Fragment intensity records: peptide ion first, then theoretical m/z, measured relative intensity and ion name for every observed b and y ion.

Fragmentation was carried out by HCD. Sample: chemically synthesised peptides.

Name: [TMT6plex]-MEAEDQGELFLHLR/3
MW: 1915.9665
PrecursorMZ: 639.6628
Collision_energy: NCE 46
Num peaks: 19
175.119 490 y1
213.135 120 y3++
269.677 30 y4++
288.203 240 y2
343.211 10 y5++
361.211 390 b1
425.262 320 y3
490.253 999 b2
538.346 280 y4
561.290 659 b3
685.414 290 y5
690.333 450 b4
798.498 150 y6
805.360 470 b5
927.541 30 y7
933.419 60 b6
984.562 70 y8
990.440 70 b7
1119.483 40 b8

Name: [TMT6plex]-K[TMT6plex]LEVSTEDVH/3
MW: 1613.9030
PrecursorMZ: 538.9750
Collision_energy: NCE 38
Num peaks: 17
156.077 999 y1
255.145 160 y2
294.218 40 b1++
350.760 40 b2++
370.172 10 y3
415.281 260 b3++
464.815 100 b4++
508.331 140 b5++
558.855 90 b6++
587.428 30 b1
623.376 130 b7++
680.890 819 b8++
730.424 30 b9++
829.555 40 b3
928.623 10 b4
1015.655 10 b5
1360.772 20 b8

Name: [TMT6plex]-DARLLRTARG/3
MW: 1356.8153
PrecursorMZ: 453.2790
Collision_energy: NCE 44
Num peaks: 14
232.140 80 y2
286.671 200 b3++
303.178 150 y3
337.209 40 y6++
343.213 40 b4++
345.197 999 b1
393.751 40 y7++
399.755 40 b5++
404.225 350 y4
416.234 190 b2
477.806 100 b6++
507.320 160 y9++
528.330 70 b7++
563.848 100 b8++

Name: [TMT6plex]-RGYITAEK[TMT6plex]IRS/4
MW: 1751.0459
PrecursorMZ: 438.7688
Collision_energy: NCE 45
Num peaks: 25
106.050 150 y1
193.639 699 b1++
222.150 480 b2++
262.151 180 y2
303.682 370 b3++
360.224 240 b4++
366.750 300 y4++
375.235 330 y3
386.271 180 b1
410.748 819 b5++
431.271 200 y5++
437.261 190 y9+++
443.293 170 b2
446.266 879 b6++
459.947 500 b8+++
466.790 470 y6++
497.641 230 b9+++
510.787 999 b7++
517.314 779 y7++
573.856 100 y8++
606.356 300 b3
689.416 150 b8++
719.440 150 b4
820.488 130 b5
1020.568 160 b7

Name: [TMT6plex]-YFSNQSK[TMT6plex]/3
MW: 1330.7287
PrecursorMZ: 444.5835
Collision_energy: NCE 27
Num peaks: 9
296.187 60 y3++
376.276 669 y1
396.724 20 y5++
463.308 999 y2
540.302 809 b2
591.366 250 y3
627.334 300 b3
705.409 40 y4
741.377 110 b4

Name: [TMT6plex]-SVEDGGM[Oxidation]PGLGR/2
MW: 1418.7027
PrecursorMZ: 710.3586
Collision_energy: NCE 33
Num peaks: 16
175.119 160 y1
232.140 20 y2
317.202 120 b1
345.224 30 y3
416.271 110 b2
499.299 120 y5
545.313 180 b3
660.340 999 b4
703.356 70 y7
760.377 390 y8
774.383 40 b6
875.404 70 y9
921.419 140 b7
1004.447 40 y10
1103.515 40 y11
1245.598 30 b11

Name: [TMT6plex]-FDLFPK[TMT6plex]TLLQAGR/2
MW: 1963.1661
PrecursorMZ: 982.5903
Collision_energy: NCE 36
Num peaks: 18
175.119 170 y1
377.239 160 b1
492.266 999 b2
605.350 420 b3
606.885 330 y9++
654.392 80 b7++
657.404 70 y6
680.419 200 y10++
736.961 559 y11++
752.418 420 b4
758.452 80 y7
767.476 170 b9++
831.505 210 b10++
1212.763 749 y9
1359.831 250 y10
1472.915 360 y11
1587.942 160 y12
1790.062 90 b12

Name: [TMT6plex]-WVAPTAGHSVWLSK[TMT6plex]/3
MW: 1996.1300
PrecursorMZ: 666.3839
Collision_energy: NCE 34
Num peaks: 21
376.276 360 y1
416.250 110 b1
463.308 819 y2
515.318 160 b2
525.290 509 b8++
543.319 70 y7++
568.806 819 b9++
571.830 20 y8++
576.392 689 y3
586.355 340 b3
607.348 30 y9++
618.340 240 b10++
706.398 50 y11++
711.380 120 b11++
762.471 999 y4
767.922 100 b12++
784.456 100 b5
855.493 140 b6
861.540 290 y5
912.514 559 b7
948.572 290 y6

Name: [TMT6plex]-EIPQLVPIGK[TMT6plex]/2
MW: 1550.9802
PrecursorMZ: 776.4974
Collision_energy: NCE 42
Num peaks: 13
359.213 999 b1
376.276 80 y1
433.297 230 y2
472.297 340 b2
546.381 40 y3
569.350 20 b3
643.434 470 y4
697.408 110 b4
742.502 50 y5
810.492 70 b5
855.586 10 y6
909.561 30 b6
1080.698 30 y8

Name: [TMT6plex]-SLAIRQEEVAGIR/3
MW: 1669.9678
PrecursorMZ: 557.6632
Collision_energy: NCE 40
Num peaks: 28
175.119 999 y1
288.203 40 y2
317.202 190 b1
345.224 140 y3
385.758 220 b5++
416.262 300 y4
430.286 390 b2
449.787 40 b6++
501.323 989 b3
514.309 200 b7++
515.330 370 y5
529.291 40 y9++
578.830 609 b8++
585.833 30 y10++
614.407 320 b4
621.352 80 y11++
628.364 310 b9++
644.373 330 y6
663.883 300 b10++
677.894 90 y12++
692.393 699 b11++
748.935 130 b12++
770.509 30 b5
773.415 270 y7
901.474 270 y8
1156.652 30 b8
1170.659 20 y10
1383.779 50 b11

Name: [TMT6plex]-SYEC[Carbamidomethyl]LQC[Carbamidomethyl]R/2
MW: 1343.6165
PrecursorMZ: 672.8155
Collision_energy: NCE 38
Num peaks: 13
175.119 999 y1
317.202 639 b1
335.150 250 y2
463.208 160 y3
480.266 310 b2
576.292 140 y4
609.308 769 b3
736.323 450 y5
769.339 819 b4
865.365 170 y6
882.423 400 b5
1010.481 280 b6
1028.429 230 y7